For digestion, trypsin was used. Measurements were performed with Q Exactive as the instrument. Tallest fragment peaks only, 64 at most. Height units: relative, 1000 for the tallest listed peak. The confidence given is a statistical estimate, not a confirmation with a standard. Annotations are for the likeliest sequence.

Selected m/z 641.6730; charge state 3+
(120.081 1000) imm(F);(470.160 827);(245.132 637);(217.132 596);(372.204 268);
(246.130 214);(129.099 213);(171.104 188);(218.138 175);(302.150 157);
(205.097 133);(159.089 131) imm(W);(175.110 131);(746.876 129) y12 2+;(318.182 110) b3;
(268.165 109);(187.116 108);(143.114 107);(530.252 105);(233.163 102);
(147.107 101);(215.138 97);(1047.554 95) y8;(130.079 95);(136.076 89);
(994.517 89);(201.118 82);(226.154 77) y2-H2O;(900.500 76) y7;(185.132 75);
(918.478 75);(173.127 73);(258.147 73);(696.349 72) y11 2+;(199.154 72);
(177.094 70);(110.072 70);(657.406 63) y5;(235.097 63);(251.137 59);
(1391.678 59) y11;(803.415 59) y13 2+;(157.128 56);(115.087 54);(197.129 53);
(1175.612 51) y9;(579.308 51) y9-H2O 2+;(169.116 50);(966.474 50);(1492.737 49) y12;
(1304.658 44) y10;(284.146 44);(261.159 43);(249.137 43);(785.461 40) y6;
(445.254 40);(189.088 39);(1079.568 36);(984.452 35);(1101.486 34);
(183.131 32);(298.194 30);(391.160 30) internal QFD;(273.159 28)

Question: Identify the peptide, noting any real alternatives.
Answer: {"LGFLTSEQFDQWVKPK": "99%"}

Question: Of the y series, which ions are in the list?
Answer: y5, y6, y7, y8, y9, y10, y11, y12 and y13.

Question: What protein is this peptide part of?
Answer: Fumarate hydratase, mitochondrial (FH, A0A8V0Y9B0), residues 487 to 502.

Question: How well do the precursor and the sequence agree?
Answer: Error +1.8 ppm vs. calculated m/z 641.6719.

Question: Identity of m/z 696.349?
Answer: mz=696.349; ion=y11 2+; description=the last 11 residues (SEQFDQWVKPK), charge 2+